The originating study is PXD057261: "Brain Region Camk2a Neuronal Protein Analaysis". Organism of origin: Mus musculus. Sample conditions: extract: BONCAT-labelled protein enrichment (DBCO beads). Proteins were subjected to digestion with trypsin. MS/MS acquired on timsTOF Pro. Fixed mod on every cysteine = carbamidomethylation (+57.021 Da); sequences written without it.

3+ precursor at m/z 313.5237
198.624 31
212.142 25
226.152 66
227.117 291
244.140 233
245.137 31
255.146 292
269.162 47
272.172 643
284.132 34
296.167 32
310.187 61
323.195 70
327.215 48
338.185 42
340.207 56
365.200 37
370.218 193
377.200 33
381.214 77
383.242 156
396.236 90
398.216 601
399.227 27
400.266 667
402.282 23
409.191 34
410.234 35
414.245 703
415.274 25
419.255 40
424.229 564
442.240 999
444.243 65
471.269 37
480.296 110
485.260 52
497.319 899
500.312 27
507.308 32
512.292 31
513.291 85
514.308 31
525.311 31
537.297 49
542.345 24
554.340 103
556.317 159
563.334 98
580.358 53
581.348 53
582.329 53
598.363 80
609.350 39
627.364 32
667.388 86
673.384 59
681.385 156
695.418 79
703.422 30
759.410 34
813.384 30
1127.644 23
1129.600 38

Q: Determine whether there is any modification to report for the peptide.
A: No reportable modification.

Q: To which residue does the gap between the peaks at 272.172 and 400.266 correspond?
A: Spacing 128.094 -> lysine (K), residue mass 128.095.

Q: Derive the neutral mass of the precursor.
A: 937.549 Da, obtained as 3 × (m/z − 1.00728).

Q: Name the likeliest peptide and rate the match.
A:
1. SRPTPKPR (near certain, 99%)

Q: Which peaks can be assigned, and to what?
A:
- 244.140: b2
- 255.146: y2-NH3
- 272.172: y2
- 383.242: y3-NH3
- 400.266: y3
- 414.245: a4
- 424.229: b4-H2O
- 442.240: b4
- 480.296: y4-NH3
- 497.319: y4
- 580.358: y5-H2O
- 598.363: y5
- 667.388: b6
- 695.418: y6

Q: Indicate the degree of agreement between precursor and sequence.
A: Using the theoretical m/z of 313.5225, one obtains an error of +3.7 ppm.

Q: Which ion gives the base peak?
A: The ion at m/z 442.240 is b4, corresponding to the first 4 residues (SRPT), charge 1+.

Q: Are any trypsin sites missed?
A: Missed cleavages: none.